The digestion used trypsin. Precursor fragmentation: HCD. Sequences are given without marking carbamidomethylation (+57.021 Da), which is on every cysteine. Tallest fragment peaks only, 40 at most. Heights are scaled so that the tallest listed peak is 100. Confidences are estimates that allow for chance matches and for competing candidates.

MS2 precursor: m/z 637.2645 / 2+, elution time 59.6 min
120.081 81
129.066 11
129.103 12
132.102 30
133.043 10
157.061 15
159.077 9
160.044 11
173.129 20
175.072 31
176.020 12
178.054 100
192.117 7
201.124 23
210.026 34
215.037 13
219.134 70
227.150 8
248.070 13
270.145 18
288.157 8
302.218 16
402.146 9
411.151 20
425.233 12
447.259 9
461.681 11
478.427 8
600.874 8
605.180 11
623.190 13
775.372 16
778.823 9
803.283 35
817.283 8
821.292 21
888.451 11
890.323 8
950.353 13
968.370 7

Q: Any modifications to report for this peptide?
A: None to report.

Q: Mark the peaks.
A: 120.08: immonium F; 132.10: y1+; 133.04: immonium C(cam); 157.06: SS-H2O internal; 159.08: b2+; 175.07: SS internal; 201.12: y2-H2O+; 219.13: y2+; 248.07: SC internal; 288.16: y3-H2O+; 605.18: b6-H2O+; 623.19: b6+; 803.28: b8-H2O+; 821.29: b8+; 950.35: b9-H2O+; 968.37: b9+

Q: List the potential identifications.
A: TGSCCGPTFSSL (very high, 99%)

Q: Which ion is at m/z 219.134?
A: The identity of the m/z 219.134 peak is y2+: the last 2 residues (SL), charge 1+.

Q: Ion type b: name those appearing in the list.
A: b2, b6, b8 and b9.